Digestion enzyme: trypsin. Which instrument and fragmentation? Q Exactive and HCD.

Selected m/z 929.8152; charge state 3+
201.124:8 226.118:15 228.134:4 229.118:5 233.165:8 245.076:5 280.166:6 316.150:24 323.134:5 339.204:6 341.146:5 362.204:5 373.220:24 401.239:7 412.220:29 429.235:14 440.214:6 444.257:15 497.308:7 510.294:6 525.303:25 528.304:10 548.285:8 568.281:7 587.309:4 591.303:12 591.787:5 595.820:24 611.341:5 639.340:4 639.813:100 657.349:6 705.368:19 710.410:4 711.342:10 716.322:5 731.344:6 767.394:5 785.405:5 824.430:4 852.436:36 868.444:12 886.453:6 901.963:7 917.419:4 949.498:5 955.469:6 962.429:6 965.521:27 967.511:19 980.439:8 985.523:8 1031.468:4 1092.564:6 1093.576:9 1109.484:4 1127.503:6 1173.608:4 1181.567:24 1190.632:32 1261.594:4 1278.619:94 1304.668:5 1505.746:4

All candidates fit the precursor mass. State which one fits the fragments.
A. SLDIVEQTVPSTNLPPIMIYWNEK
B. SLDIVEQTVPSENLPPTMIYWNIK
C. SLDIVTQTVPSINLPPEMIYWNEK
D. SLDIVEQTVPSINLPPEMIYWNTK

D. b and y ions matched to peaks: 10 for A, 10 for B, 5 for C and 18 for D.

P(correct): 99%
Marked peaks: {"201.124": "b(2)", "228.134": "internal IN", "229.118": "internal LD", "316.150": "b(3)", "362.204": "y(3)", "401.239": "a(4)", "412.220": "internal PSIN", "429.235": "b(4)", "510.294": "b(5)-H2O", "525.303": "internal PSINL", "528.304": "b(5)", "548.285": "y(4)", "568.281": "internal PPEMI", "639.340": "b(6)-H2O", "639.813": "y(10) 2+", "657.349": "b(6)", "711.342": "y(5)", "731.344": "internal PPEMIY", "767.394": "b(7)-H2O", "785.405": "b(7)", "824.430": "y(6)", "868.444": "b(8)-H2O", "886.453": "b(8)", "901.963": "y(15) 2+", "955.469": "y(7)", "967.511": "b(9)-H2O", "985.523": "b(9)", "1181.567": "y(9)", "1261.594": "y(10)-NH3", "1278.619": "y(10)", "1505.746": "y(12)"}